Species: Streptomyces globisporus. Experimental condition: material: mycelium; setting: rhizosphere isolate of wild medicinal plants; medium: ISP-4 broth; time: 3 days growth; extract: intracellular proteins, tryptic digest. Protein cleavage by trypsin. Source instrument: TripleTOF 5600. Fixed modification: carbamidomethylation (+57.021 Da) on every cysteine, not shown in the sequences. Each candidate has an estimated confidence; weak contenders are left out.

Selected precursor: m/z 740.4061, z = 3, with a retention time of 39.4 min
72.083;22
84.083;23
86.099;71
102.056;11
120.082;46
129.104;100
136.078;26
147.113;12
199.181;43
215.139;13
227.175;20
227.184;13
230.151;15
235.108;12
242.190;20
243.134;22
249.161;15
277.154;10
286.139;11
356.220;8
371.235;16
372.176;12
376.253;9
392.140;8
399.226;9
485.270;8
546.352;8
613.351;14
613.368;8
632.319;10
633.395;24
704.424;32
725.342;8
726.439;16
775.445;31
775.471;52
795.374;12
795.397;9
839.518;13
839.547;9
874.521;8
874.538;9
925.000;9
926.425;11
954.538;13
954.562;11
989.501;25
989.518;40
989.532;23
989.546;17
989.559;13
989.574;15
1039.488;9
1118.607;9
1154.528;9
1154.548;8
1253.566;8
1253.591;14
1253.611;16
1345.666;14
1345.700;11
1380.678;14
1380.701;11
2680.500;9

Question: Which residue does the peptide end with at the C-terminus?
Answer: K (lysine).

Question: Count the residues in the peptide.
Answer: The peptide has 20 residues.

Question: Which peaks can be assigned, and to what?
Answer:
immonium V	72.083
immonium L/I	86.099
immonium E	102.056
immonium F	120.082
y1-H2O	129.104
y1	147.113
int. LI-CO	199.181
int. LT	215.139
int. LI	227.175
int. TK	230.151
b2	242.190
int. EL	243.134
int. DVA	286.139
int. LEL	356.220
b3	371.235
int. ELE	372.176
y3	376.253
y5	546.352
b5	613.351
y6	633.395
y7	704.424
b6	726.439
y8	775.471
b7	839.518
y9	874.538
y17(2+)	925.000
b8	954.562
y18(2+)	989.518
y10	989.559
y11	1118.607
b11	1345.700
y13	1380.701

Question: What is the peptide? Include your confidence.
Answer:
1) LKELELIDFEDVAASGLTKK: 99%

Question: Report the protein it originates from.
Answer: Small ribosomal subunit protein uS2 (rpsB, A0ABN8UUG4), residues 114 to 133.